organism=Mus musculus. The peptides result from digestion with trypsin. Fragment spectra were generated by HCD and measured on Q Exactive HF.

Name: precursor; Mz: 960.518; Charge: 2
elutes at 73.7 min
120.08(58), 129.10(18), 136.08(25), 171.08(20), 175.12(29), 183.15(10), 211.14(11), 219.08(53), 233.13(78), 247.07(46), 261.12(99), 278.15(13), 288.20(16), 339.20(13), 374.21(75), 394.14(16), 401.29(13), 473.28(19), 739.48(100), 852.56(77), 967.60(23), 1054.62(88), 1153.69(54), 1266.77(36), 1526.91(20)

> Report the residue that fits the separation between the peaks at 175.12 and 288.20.
Between the peaks lies a gap of 113.08, matching leucine or isoleucine (L/I), for which the residue mass is 113.08.

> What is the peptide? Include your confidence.
DMFPYLVSDIPIQLLR
Assignment confidence: near certain, 99%

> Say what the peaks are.
immonium F	120.08
immonium Y	136.08
y1	175.12
internal-IP-CO	183.15
internal-IP	211.14
a2	219.08
internal-PY-CO	233.13
b2	247.07
internal-PY	261.12
y2	288.20
internal-PIQ	339.20
internal-PYL	374.21
b3	394.14
y3	401.29
internal-PYLV	473.28
y6	739.48
y7	852.56
y8	967.60
y9	1054.62
y10	1153.69
y11	1266.77
y13	1526.91

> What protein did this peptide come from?
Cytochrome P450 7B1 (Cyp7b1, Q60991), residues 219 to 234.